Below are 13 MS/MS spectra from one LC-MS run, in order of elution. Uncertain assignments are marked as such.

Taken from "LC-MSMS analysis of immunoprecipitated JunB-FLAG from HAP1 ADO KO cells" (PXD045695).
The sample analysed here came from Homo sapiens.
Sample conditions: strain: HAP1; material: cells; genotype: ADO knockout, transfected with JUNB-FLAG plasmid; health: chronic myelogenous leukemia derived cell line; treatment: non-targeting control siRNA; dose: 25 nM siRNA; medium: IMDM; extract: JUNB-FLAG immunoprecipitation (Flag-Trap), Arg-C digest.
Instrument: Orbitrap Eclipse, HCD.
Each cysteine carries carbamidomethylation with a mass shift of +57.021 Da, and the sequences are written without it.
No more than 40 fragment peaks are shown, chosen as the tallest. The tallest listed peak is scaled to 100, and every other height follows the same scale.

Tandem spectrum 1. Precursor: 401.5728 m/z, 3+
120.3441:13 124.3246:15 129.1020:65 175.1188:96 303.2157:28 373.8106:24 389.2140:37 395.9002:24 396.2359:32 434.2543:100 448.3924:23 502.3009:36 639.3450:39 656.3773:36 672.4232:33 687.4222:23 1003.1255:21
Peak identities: 175.1188 [y1], 303.2157 [y2], 434.2543 [y3], 656.3773 [b5], 639.3450 [b5-17], 395.9002 [p-17^3], 396.2359 [p-17^3 13C]
Peptide matches: {"KRLEEIMKR": "weak, 45%", "KRIEEIMKR": "weak, 45%"}
Leucine and isoleucine cannot be told apart here.

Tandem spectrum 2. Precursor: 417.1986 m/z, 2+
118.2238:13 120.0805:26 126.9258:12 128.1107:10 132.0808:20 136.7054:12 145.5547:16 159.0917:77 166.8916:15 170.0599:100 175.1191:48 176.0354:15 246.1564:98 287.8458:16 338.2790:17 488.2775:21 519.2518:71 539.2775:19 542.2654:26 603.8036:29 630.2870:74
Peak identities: 175.1191 [y1], 246.1564 [y2], 519.2518 [y5], 630.2870 [y6-17], 159.0917 [W immonium]
Peptide matches: {"WQGTDAR": "moderate, 65%"}

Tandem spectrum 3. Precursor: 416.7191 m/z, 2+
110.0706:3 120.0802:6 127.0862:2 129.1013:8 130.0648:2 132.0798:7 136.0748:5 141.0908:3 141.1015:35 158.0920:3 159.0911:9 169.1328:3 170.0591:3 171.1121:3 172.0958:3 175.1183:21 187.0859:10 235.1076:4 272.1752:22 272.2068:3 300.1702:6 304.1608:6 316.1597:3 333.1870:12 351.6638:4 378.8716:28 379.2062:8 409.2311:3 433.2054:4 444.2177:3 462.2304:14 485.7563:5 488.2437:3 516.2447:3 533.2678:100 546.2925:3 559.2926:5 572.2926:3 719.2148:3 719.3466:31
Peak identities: 175.1183 [y1], 333.1870 [y3], 462.2304 [y4], 533.2678 [y5], 719.3466 [y6], 300.1702 [b2], 158.0920 [y1-17], 316.1597 [y3-17], 444.2177 [y4-18], 516.2447 [y5-17], 351.6638 [y6-17^2], 272.1752 [a2], 159.0911 [W immonium]
Peptide matches: {"LWAESAR": "strong, 90%"}
Elemental formula: C37H57N11O11
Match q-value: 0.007
Taxon: Homo sapiens

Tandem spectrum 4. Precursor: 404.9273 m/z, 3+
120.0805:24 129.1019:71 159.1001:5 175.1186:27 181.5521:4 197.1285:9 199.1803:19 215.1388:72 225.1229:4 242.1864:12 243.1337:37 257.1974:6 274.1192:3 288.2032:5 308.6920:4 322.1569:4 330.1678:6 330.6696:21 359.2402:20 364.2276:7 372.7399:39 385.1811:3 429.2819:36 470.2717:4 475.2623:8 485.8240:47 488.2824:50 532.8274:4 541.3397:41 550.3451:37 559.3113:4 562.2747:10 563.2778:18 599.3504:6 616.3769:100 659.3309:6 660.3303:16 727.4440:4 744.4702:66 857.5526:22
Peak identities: 175.1186 [y1], 288.2032 [y2], 359.2402 [y3], 488.2824 [y4], 616.3769 [y5], 308.6920 [y5^2], 744.4702 [y6], 372.7399 [y6^2], 857.5526 [y7], 429.2819 [y7^2], 485.8240 [y8^2], 550.3451 [y9^2], 243.1337 [b2], 470.2717 [y4-18], 599.3504 [y5-17], 727.4440 [y6-17], 364.2276 [y6-17^2], 541.3397 [y9-18^2], 225.1229 [b2-18], 215.1388 [a2], 242.1864 [int. LK], 257.1974 [int. KK]
Peptide matches: {"LELLKKEALR": "very strong, 99%"}
Elemental formula: C55H101N15O15
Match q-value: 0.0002
Taxon: Homo sapiens

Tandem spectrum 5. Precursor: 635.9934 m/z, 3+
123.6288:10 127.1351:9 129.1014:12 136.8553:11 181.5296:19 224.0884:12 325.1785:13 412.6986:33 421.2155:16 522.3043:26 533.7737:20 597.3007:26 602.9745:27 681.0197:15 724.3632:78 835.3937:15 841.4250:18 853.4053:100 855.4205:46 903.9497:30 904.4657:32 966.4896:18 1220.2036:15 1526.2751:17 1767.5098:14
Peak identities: 522.3043 [y4], 724.3632 [y6], 853.4053 [y7], 966.4896 [y8], 855.4205 [y15^2], 903.9497 [y16^2], 602.9745 [y16^3], 835.3937 [y7-18]
Peptide matches: {"VPGTKTQNNLESDYLAR": "strong, 90%"}
Elemental formula: C81H132N24O29
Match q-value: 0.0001
Taxon: Homo sapiens

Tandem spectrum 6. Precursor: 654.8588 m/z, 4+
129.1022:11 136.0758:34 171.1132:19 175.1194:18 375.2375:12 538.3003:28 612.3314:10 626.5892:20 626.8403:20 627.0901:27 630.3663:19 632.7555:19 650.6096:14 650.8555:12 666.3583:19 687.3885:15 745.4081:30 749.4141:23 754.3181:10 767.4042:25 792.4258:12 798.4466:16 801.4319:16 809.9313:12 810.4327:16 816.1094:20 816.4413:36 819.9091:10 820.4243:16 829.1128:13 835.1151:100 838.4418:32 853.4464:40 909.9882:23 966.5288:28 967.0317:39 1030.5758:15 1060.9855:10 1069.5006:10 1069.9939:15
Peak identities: 175.1194 [y1], 630.3663 [y10^2], 745.4081 [y12^2], 809.9313 [y13^2], 853.4464 [y14^2], 909.9882 [y15^2], 966.5288 [y16^2], 1030.5758 [y17^2], 687.3885 [y17^3], 749.4141 [y18^3], 792.4258 [y19^3], 816.1094 [y20^3], 612.3314 [y20^4], 835.1151 [y21^3], 626.5892 [y21^4], 171.1132 [b2], 798.4466 [b7], 650.6096 [p-17^4], 626.8403 [y21^4 13C], 627.0901 [y21^4 13C2], 650.8555 [p-17^4 13C], 810.4327 [y13^2 13C], 816.4413 [y20^3 13C], 967.0317 [y16^2 13C]
Peptide matches: {"LGAEWKLLSETEKRPFIDEAKR": "very strong, 99%"}
Elemental formula: C118H190N32O35
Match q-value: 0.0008
Taxon: Homo sapiens

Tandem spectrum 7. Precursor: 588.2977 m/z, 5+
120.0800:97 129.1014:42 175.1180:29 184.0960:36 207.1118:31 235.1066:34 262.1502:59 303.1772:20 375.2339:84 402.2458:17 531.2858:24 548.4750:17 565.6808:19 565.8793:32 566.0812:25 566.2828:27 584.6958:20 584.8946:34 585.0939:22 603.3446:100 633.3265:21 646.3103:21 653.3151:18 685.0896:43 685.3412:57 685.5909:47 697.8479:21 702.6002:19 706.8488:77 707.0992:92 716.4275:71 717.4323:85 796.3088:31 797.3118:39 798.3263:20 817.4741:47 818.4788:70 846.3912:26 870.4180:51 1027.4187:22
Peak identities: no assignments
Peptide matches: unidentified

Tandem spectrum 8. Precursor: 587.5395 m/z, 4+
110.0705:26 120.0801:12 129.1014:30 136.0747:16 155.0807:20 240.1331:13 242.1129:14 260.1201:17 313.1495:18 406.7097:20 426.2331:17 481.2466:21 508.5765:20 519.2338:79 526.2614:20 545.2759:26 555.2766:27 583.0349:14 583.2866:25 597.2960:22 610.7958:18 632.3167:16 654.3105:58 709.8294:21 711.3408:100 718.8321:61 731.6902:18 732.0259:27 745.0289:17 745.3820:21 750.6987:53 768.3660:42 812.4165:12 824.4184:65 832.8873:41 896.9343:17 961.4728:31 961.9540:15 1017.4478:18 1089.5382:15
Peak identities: no assignments
Peptide matches: no reliable match

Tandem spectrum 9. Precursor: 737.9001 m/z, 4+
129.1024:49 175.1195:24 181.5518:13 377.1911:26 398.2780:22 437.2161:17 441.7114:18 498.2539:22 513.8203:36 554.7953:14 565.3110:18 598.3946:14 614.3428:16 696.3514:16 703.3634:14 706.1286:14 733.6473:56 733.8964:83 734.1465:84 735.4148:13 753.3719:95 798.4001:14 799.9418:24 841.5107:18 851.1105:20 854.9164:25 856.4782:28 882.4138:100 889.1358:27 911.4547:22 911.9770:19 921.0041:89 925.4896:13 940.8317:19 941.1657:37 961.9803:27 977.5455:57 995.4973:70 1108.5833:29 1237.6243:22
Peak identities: 175.1195 [y1], 735.4148 [y12^2], 856.4782 [b8], 925.4896 [b24^3], 498.2539 [b5-17], 733.6473 [p-17^4], 733.8964 [p-17^4 13C], 734.1465 [p-17^4 13C2]
Peptide matches: {"LEKSGDLLVHLNCLLFVHRLAEESR": "weak, 55%"}

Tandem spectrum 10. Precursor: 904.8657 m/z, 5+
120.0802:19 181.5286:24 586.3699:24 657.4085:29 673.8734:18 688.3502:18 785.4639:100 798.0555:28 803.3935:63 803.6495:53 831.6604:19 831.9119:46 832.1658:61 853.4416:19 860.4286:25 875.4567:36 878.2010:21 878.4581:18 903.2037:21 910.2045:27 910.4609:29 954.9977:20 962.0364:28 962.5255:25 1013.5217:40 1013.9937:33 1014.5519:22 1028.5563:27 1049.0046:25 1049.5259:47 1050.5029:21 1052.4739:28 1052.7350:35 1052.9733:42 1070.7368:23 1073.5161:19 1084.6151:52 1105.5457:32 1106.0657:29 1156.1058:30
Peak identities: no assignments
Peptide matches: unassigned

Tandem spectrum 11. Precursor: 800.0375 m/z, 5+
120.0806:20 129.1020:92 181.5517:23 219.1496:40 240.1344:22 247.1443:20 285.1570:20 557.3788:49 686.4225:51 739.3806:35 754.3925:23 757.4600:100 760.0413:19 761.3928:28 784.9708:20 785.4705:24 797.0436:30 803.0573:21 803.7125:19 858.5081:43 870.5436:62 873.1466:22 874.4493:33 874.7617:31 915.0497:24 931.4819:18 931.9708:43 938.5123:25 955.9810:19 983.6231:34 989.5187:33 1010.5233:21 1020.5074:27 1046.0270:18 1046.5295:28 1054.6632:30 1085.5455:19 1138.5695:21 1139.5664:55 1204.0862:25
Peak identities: no assignments
Peptide matches: no peptide assigned

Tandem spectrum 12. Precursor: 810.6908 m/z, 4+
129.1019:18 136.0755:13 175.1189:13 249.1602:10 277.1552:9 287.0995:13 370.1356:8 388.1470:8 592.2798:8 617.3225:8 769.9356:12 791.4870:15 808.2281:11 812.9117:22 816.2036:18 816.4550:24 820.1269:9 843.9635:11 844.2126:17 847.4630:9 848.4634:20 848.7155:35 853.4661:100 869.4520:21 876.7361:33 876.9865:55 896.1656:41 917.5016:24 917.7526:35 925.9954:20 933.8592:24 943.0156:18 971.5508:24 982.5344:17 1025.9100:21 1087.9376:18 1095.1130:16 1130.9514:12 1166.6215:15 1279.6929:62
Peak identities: no assignments
Peptide matches: unknown

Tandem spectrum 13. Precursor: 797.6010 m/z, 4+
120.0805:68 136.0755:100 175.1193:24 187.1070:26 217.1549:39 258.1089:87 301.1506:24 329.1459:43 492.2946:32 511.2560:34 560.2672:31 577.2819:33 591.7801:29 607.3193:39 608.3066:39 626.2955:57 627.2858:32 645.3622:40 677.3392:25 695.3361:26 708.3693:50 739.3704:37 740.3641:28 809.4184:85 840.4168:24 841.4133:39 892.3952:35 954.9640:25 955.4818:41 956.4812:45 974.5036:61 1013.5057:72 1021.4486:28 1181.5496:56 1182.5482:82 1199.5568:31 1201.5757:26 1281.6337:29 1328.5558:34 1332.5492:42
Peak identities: no assignments
Peptide matches: unassigned